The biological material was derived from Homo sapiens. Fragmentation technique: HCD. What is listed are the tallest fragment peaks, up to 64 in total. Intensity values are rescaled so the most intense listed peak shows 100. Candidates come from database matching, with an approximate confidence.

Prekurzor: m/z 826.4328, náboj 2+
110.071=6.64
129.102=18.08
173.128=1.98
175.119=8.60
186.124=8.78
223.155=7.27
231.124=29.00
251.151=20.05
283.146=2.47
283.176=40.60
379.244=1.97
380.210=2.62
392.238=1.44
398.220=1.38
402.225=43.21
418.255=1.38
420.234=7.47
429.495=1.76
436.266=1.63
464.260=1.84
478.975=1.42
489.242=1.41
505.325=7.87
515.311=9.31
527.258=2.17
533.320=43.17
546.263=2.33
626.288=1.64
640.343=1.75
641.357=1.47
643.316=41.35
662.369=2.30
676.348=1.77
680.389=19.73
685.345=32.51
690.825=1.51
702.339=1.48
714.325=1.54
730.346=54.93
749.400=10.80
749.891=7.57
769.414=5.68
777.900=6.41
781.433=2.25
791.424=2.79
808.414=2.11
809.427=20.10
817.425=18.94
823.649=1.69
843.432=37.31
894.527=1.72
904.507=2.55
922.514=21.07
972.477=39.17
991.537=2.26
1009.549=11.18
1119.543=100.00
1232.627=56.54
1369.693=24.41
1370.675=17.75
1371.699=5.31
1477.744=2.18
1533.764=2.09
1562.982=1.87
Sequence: PGKHLFEISPGGAGER (confident)
Chemical formula: C73H114N22O22 | Calculated monoisotopic mass: 1650.8478 Da | Precursor mass error: +2.0 ppm | Matched intensity: 86% | Bond coverage: 12 of 15 | From protein: Rho GTPase-activating protein 22 (ARHGAP22, Q7Z5H3) | Organism: Homo sapiens | Observed mass: 1650.851 Da
Assigned peaks: 110.071 H immonium | 175.119 y1 | 186.124 int. GK | 223.155 int. HL-CO | 251.151 int. HL | 283.176 b3 | 379.244 int. KHL | 392.238 a4 | 398.220 int. HLF | 402.225 b4-H2O | 420.234 b4 | 436.266 int. GKHL | 489.242 y5 | 505.325 a5 | 515.311 b5-H2O | 527.258 int. HLFE | 533.320 b5 | 546.263 y6 | 626.288 y7-NH3 | 643.316 y7 | 676.348 y13-H2O(2+) | 680.389 b6 | 685.345 y13(2+) | 730.346 y8 | 749.400 y14(2+) | 777.900 y15(2+) | 781.433 a7 | 791.424 b7-H2O | 809.427 b7 | 817.425 precursor-H2O(2+) | 843.432 y9 | 904.507 b8-H2O | 922.514 b8 | 972.477 y10 | 991.537 b9-H2O | 1009.549 b9 | 1119.543 y11 | 1232.627 y12 | 1369.693 y13 | 1477.744 b15